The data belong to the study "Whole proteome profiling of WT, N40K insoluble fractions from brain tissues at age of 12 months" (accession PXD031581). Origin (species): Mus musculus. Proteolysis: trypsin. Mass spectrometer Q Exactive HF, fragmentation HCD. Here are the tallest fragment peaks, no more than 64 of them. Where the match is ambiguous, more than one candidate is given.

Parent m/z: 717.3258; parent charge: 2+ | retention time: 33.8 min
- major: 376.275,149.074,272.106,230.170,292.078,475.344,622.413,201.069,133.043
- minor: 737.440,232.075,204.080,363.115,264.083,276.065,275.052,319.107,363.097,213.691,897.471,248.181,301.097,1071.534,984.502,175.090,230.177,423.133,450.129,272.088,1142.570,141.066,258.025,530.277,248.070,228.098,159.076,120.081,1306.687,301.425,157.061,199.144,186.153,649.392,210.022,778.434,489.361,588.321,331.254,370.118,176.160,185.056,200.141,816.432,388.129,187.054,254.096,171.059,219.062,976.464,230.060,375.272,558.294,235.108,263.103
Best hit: MC[Carbamidomethyl]ASSC[Carbamidomethyl]DFVK[TMT6plex]
Probability: 0.99
Monoisotopic mass: 1432.6352 Da; Error: +1.3 ppm; Explained intensity: 54%; Cleavages seen: 8 of 9; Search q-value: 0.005; Organism: Mus musculus; Order not shown by the fragments: M1-C2
Marked peaks:
376.275	y1+
475.344	y2+
622.413	y3+
737.440	y4+
897.471	y5+
984.502	y6+
1071.534	y7+
1142.570	y8+
292.078	b2+
363.115	b3+
264.083	a2+
301.097	internal C[Carbamidomethyl]AS-H2O
319.107	internal C[Carbamidomethyl]AS
363.097	internal SC[Carbamidomethyl]D
423.133	internal C[Carbamidomethyl]DF
450.129	internal SSC[Carbamidomethyl]D
120.081	F immonium
133.043	C(cam) immonium
230.170	tag ion